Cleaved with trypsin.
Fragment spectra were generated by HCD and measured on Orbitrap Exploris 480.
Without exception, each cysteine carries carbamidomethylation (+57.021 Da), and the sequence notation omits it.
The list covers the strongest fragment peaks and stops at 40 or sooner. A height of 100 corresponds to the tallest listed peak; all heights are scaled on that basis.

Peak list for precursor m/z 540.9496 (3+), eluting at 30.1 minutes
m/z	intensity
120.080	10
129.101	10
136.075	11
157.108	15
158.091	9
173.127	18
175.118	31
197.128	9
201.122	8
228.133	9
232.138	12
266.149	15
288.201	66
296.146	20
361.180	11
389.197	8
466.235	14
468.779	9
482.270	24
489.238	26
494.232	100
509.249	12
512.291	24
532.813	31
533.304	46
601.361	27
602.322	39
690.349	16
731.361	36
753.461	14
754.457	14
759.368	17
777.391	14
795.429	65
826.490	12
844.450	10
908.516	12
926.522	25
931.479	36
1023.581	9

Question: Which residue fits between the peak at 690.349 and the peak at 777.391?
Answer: The residue matching the gap of 87.042 is serine (S), residue mass 87.032.

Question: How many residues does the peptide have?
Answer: Its length is 15 residues.

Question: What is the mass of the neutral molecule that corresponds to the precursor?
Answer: M = (m/z − 1.00728) × 3 = 1619.827 Da.

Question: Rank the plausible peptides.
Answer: HEAGVPVSLELQEGR
ID confidence: confident, 99%
Also possible: nothing close

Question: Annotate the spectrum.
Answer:
b_5	494.232
y_5	602.322
y_6	731.361
y_8	931.479
y_1	175.118
y_4	489.238
b_6^2+	296.146
internal-SL-CO	173.127
b_8-H2O	759.368
b_7	690.349
y_1-H2O	157.108
b_8	777.391
y_8^2+	466.235
y_2	232.138
y_3	361.180
y_7	844.450
internal-AGV	228.133
internal-VP	197.128
y_1-NH3	158.091
internal-SL	201.122
b_8^2+	389.197

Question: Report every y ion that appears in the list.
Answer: y1, y2, y3, y4, y5, y6, y7 and y8.

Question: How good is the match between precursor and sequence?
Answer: The expected m/z is 540.9495, making the error +0.1 ppm.